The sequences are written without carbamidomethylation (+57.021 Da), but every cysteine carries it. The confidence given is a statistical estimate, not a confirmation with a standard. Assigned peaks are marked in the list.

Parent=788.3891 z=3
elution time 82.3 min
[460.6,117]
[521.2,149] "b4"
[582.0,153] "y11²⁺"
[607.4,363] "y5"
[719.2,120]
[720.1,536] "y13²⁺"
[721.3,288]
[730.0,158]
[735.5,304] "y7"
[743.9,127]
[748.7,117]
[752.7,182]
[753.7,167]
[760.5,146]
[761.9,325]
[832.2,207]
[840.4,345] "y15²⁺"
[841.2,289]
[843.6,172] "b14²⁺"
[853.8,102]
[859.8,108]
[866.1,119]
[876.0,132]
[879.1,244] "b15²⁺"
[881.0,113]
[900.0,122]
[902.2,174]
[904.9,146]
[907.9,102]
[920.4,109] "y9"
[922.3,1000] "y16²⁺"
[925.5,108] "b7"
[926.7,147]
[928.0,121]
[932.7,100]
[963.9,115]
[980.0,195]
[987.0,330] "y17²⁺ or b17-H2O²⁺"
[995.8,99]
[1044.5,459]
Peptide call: (fo)-FTDEYQLFEELGKGAFSVVR
Probability correct: 75%
Close rivals: FT(fo)DEYQLFEELGKGAFSVVR (prob. 5%)
The peaks do not settle the modification site.
Precursor neutral mass: 2362.145 Da

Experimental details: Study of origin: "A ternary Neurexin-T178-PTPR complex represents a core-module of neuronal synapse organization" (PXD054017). Species listed for the study: Mus musculus and Rattus norvegicus. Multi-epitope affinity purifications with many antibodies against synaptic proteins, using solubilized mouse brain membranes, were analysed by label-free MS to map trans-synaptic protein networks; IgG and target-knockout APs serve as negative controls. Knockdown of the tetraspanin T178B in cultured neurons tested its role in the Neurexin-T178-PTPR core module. Recorded for this sample: material: brain membrane fraction; treatment: affinity purification with anti-RTN4R; method: Orbitrap Elite, CID top10. Proteins were digested with trypsin. Fragment m/z values are accurate only to about 0.5.